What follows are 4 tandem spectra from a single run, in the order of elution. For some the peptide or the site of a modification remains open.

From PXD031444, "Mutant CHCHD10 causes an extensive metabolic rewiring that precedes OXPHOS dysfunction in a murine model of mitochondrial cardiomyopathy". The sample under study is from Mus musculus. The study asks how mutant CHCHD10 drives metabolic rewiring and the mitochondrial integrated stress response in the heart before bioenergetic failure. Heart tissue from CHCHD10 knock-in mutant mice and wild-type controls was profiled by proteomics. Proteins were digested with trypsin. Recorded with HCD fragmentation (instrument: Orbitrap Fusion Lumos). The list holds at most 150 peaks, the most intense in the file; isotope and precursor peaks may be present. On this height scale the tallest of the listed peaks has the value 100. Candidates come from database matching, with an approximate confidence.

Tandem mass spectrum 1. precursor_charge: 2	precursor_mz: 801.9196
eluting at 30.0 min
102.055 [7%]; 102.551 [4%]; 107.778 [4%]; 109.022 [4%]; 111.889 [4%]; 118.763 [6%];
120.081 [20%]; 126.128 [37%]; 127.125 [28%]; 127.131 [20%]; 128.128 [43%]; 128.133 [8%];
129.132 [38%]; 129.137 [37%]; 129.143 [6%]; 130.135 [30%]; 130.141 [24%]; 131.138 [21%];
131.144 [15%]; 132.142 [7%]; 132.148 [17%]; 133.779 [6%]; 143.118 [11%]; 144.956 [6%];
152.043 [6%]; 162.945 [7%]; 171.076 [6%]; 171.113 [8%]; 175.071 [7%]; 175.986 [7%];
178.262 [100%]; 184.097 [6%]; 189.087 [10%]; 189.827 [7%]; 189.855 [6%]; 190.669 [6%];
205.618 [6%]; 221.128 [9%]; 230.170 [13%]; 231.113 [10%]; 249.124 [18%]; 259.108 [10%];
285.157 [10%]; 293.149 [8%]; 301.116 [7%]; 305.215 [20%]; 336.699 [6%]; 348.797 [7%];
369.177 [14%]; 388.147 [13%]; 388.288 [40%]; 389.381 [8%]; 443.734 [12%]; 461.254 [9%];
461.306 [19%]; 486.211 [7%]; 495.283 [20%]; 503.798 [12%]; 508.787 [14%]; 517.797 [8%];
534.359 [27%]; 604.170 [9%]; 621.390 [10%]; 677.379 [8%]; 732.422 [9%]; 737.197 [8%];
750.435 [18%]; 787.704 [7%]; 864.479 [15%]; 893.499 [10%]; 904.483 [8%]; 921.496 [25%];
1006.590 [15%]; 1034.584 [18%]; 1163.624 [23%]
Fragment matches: {"102.06": "imm E", "120.08": "imm F", "126.13": "reporter ion", "127.13": "reporter ion", "127.13": "reporter ion", "128.13": "reporter ion", "128.13": "reporter ion", "129.13": "reporter ion", "129.14": "reporter ion", "129.14": "reporter ion", "130.14": "reporter ion", "130.14": "reporter ion", "131.14": "reporter ion", "131.14": "reporter ion", "132.14": "reporter ion", "132.15": "reporter ion", "171.08": "b2-H2O", "189.09": "b2", "305.22": "cleaved tag", "461.25": "b6++", "732.42": "b4-H2O", "750.44": "b4", "864.48": "b5", "893.50": "a6", "921.50": "b6"}
Leading candidate: TSEK[+304.2071]NGSC[+57.0215]FLR
ID confidence: unlikely, 35%
Alternatives: another sequence or form [likely, 65%]
Observed mass: 1601.825 Da

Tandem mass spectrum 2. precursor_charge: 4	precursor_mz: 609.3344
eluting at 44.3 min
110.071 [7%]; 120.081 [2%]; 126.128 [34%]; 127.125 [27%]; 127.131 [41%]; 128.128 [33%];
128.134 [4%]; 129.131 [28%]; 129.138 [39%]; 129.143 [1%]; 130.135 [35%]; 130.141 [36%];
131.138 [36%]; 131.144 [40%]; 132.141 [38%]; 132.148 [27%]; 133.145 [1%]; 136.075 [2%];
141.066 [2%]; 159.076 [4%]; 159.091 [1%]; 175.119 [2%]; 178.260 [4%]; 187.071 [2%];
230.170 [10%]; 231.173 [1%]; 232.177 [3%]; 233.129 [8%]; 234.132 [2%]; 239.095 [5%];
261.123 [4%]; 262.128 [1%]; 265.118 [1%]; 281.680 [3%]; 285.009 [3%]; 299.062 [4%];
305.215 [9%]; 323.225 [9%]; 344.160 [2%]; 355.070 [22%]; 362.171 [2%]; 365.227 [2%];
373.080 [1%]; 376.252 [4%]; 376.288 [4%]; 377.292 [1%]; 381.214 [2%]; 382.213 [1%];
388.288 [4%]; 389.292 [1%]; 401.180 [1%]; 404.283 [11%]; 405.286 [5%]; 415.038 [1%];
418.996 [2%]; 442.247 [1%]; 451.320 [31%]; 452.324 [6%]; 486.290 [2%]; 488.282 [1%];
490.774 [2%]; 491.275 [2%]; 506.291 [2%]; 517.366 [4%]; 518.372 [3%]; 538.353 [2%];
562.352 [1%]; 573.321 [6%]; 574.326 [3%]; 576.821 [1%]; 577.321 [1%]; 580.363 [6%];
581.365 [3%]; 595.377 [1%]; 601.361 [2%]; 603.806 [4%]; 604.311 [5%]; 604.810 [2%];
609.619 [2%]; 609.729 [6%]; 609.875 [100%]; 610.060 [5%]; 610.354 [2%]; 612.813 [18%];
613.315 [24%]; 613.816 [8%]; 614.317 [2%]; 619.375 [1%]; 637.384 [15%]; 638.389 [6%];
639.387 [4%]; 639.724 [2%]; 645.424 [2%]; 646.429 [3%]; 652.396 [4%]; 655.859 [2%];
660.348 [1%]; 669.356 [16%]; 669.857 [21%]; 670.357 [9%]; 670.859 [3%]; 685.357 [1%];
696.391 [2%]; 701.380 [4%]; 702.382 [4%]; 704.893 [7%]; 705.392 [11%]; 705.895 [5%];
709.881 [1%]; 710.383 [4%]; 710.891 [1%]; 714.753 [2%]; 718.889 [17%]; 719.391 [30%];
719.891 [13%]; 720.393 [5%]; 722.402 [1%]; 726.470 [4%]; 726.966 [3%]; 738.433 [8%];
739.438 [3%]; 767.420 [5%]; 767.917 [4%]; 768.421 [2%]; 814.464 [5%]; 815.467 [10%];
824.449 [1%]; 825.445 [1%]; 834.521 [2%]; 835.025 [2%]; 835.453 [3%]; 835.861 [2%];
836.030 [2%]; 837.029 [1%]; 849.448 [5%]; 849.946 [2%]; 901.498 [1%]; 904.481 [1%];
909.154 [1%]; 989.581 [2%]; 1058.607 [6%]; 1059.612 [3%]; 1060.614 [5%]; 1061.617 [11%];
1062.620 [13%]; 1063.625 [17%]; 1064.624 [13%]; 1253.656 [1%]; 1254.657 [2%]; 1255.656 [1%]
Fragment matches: {"120.08": "imm F", "126.13": "reporter ion", "127.13": "reporter ion", "127.13": "reporter ion", "128.13": "reporter ion", "128.13": "reporter ion", "129.13": "reporter ion", "129.14": "reporter ion", "129.14": "reporter ion", "130.14": "reporter ion", "130.14": "reporter ion", "131.14": "reporter ion", "131.14": "reporter ion", "132.14": "reporter ion", "132.15": "reporter ion", "133.15": "reporter ion", "136.08": "imm Y", "281.68": "y2-H2O++", "305.22": "cleaved tag", "344.16": "internal-PYT-H2O", "362.17": "internal-PYT", "401.18": "internal-DRE", "442.25": "y5-H2O++", "451.32": "y1", "452.32": "y1 iso1", "490.77": "b5++", "491.28": "b5++ iso1", "562.35": "y2-H2O", "580.36": "y2", "581.37": "y2 iso1", "603.81": "b7-H2O++", "604.31": "b7-H2O++ iso1", "604.81": "b7-H2O++ iso2", "612.81": "b7++", "613.32": "b7++ iso1", "613.82": "b7++ iso2", "614.32": "b7++ iso3", "619.38": "y3-H2O", "637.38": "y3", "638.39": "y3 iso1", "639.39": "y3 iso2", "660.35": "b8-H2O++", "669.36": "b8++", "669.86": "b8++ iso1", "670.36": "b8++ iso2", "670.86": "b8++ iso3", "709.88": "b9-H2O++", "710.38": "b9-NH3++", "710.89": "b9-NH3++ iso1", "718.89": "b9++", "738.43": "y4", "739.44": "y4 iso1", "767.42": "b10++", "767.92": "b10++ iso1", "768.42": "b10++ iso2", "824.45": "b4", "901.50": "y5"}
Leading candidate: EFK[+304.2071]DREDLVPYTGEK[+304.2071]
ID confidence: confident, 99%
Alternatives: n/a
Chemical formula: C97[13C]14H174N22[15N]4O34
Mass error: +2.0 ppm
Bond coverage: 10 of 14
Observed mass: 2433.308 Da
Order taken from the database: E1-D4, E6-D7

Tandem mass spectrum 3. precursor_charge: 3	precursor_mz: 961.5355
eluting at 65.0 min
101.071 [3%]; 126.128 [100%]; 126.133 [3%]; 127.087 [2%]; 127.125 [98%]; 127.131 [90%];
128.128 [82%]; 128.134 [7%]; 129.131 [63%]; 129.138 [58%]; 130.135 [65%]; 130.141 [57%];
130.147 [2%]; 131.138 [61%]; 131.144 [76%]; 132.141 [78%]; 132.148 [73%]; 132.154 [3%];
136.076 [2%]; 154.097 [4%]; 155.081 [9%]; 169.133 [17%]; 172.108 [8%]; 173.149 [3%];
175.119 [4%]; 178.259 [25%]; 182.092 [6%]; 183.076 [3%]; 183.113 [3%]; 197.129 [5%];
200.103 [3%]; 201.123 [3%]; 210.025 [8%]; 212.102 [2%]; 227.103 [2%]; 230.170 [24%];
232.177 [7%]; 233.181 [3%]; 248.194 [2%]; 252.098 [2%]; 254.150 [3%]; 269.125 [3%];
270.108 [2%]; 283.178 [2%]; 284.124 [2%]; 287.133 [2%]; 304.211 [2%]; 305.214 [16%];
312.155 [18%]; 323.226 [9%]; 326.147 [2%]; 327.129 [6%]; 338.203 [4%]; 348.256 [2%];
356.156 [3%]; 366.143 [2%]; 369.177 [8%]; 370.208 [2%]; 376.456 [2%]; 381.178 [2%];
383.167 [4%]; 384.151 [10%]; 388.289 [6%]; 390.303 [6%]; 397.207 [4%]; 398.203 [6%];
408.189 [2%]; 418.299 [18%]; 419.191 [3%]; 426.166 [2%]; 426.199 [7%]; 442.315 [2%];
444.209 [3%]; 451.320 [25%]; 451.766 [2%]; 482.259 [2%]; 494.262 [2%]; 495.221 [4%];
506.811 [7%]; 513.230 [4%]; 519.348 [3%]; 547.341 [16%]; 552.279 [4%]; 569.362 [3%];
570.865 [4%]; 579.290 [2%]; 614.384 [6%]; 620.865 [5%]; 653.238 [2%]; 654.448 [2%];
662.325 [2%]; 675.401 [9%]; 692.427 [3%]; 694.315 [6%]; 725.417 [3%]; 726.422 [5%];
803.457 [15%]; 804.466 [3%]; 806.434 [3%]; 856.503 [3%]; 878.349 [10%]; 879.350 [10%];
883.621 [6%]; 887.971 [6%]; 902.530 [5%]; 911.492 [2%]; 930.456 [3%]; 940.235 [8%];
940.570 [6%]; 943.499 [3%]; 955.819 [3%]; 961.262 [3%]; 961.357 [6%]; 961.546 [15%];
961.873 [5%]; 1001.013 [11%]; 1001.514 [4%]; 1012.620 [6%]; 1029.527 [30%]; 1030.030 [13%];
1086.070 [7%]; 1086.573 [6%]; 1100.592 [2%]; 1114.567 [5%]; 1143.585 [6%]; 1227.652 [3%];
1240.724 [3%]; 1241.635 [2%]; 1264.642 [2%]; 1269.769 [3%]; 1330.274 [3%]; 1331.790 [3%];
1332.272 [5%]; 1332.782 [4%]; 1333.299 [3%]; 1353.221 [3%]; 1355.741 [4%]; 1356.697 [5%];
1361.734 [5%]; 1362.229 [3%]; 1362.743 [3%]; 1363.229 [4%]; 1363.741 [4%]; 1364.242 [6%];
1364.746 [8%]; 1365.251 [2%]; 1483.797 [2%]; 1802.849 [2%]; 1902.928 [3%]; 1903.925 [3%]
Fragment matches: {"101.07": "imm Q", "126.13": "reporter ion", "126.13": "reporter ion", "127.13": "reporter ion", "127.13": "reporter ion", "128.13": "reporter ion", "128.13": "reporter ion", "129.13": "reporter ion", "129.14": "reporter ion", "130.14": "reporter ion", "130.14": "reporter ion", "130.15": "reporter ion", "131.14": "reporter ion", "131.14": "reporter ion", "132.14": "reporter ion", "132.15": "reporter ion", "132.15": "reporter ion", "305.21": "cleaved tag", "390.30": "a1", "418.30": "b1", "442.32": "y2++", "451.32": "y1", "519.35": "a2", "547.34": "b2", "570.87": "y4++", "675.40": "b3", "803.46": "b4", "804.47": "b4 iso1", "883.62": "y2", "902.53": "b5", "1086.57": "a7", "1114.57": "b7", "1227.65": "b8", "1269.77": "y5", "1356.70": "b9"}
Leading candidate: [+304.2071]-LEQQVD[-18.0106]DLEGSLEQEK[+304.2071]K[+304.2071]
ID confidence: possible, 45%
Alternatives: [+304.2071]-LEQQVDD[-18.0106]LEGSLEQEK[+304.2071]K[+304.2071] [possible, 45%]
The doubt is over which residue is modified.
Observed mass: 2881.585 Da

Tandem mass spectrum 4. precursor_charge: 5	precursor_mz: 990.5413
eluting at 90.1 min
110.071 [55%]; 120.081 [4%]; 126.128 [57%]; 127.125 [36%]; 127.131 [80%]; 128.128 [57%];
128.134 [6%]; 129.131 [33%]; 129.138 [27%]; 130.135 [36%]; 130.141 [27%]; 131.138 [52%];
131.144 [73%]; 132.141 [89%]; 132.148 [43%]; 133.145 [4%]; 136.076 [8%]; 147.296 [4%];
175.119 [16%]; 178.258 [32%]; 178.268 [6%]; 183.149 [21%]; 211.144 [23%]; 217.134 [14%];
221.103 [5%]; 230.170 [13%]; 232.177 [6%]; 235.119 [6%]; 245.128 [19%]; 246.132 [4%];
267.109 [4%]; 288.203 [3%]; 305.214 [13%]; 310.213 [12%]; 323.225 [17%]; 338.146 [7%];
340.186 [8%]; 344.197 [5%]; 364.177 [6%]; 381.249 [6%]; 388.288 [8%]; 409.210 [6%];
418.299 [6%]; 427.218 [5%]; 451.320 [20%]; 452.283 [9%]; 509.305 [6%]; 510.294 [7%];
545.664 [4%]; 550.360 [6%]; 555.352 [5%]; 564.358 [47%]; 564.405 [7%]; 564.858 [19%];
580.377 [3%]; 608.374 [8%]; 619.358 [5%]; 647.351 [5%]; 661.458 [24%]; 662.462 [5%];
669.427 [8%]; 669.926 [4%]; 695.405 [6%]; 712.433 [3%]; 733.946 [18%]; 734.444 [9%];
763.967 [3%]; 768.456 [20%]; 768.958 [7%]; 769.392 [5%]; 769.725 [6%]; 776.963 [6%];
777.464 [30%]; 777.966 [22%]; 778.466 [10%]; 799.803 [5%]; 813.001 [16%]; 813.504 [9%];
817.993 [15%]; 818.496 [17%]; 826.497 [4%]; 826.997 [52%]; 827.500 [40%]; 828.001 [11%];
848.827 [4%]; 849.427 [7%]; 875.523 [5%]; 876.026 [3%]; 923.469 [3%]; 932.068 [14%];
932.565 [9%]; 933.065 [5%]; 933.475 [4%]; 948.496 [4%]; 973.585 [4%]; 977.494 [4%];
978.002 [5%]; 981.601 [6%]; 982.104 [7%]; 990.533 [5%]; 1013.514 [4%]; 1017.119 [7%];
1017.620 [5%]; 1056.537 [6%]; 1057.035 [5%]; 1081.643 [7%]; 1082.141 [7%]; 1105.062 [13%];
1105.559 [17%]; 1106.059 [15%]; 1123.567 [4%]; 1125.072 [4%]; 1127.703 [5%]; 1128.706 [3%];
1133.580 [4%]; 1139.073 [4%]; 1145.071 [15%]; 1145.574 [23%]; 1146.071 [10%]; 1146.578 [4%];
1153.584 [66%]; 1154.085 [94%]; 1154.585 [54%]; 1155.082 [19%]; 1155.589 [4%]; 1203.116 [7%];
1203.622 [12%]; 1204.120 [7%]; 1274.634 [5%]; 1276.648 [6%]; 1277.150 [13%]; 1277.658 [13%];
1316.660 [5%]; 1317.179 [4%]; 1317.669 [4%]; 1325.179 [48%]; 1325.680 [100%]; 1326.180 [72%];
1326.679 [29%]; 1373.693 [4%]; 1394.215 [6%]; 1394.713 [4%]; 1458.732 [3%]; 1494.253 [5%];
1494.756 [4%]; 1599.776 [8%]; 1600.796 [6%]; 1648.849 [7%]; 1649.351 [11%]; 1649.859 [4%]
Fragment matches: {"110.07": "imm H", "120.08": "imm F", "126.13": "reporter ion", "127.13": "reporter ion", "127.13": "reporter ion", "128.13": "reporter ion", "128.13": "reporter ion", "129.13": "reporter ion", "129.14": "reporter ion", "130.14": "reporter ion", "130.14": "reporter ion", "131.14": "reporter ion", "131.14": "reporter ion", "132.14": "reporter ion", "132.15": "reporter ion", "133.15": "reporter ion", "136.08": "imm Y", "175.12": "y1", "183.15": "internal-PL-CO", "211.14": "internal-PL", "235.12": "internal-HP", "245.13": "y4-NH3++", "267.11": "internal-EH", "288.20": "y2", "305.21": "cleaved tag", "310.21": "internal-VPI", "338.15": "internal-AEH", "340.19": "internal-PLE", "344.20": "internal-PFV", "381.25": "internal-PIVA", "427.22": "internal-PLES", "452.28": "b1", "509.31": "b2", "510.29": "internal-PIVAE", "555.35": "b5-H2O++", "564.36": "b5++", "564.86": "b5++ iso1", "580.38": "a3", "608.37": "b3", "647.35": "internal-PIVAEH", "669.43": "b7++", "669.93": "b7++ iso1", "695.41": "b4", "733.95": "b8++", "734.44": "b8++ iso1", "768.46": "b9-H2O++", "768.96": "b9-H2O++ iso1", "769.39": "y21+++", "769.73": "y21+++ iso1", "777.46": "b9++", "777.97": "b9++ iso1", "778.47": "b9++ iso2", "817.99": "b10-H2O++", "818.50": "b10-H2O++ iso1", "827.00": "b10++", "827.50": "b10++ iso1", "828.00": "b10++ iso2", "849.43": "y8", "875.52": "b11++", "876.03": "b11++ iso1", "932.07": "b12++", "932.57": "b12++ iso1", "933.07": "b12++ iso2", "948.50": "y9", "977.49": "y17++", "978.00": "y17++ iso1", "981.60": "b13++", "982.10": "b13++ iso1", "1017.12": "b14++", "1017.62": "b14++ iso1", "1056.54": "y19++", "1057.04": "y19++ iso1", "1081.64": "b15++", "1082.14": "b15++ iso1", "1105.06": "y20++", "1105.56": "y20++ iso1", "1106.06": "y20++ iso2", "1127.70": "b5", "1128.71": "b5 iso1", "1145.07": "y21-NH3++", "1145.57": "y21-NH3++ iso1", "1146.07": "y21-NH3++ iso2", "1146.58": "y21-NH3++ iso3", "1153.58": "y21++", "1154.09": "y21++ iso1", "1154.59": "y21++ iso2", "1155.08": "y21++ iso3", "1203.12": "y22++", "1203.62": "y22++ iso1", "1204.12": "y22++ iso2", "1274.63": "y11", "1276.65": "y23++", "1277.15": "y23++ iso1", "1277.66": "y23++ iso2", "1316.66": "y24-NH3++", "1325.18": "y24++", "1325.68": "y24++ iso1", "1326.18": "y24++ iso2", "1326.68": "y24++ iso3", "1373.69": "y12", "1599.78": "y14"}
Leading candidate: [+304.2071]-FGVSK[+304.2071]PLESVPIVAEHPFVPPSAPTRPEVYYVSANAMSIR at M+1
ID confidence: confident, 99%
Alternatives: n/a
Chemical formula: C216[13C]14H358N52[15N]4O62S
Bond coverage: 28 of 39
Observed mass: 4947.670 Da (M+1 peak)
Order taken from the database: P6-L7, S22-A23, P24-R26, P27-E28, S33-S38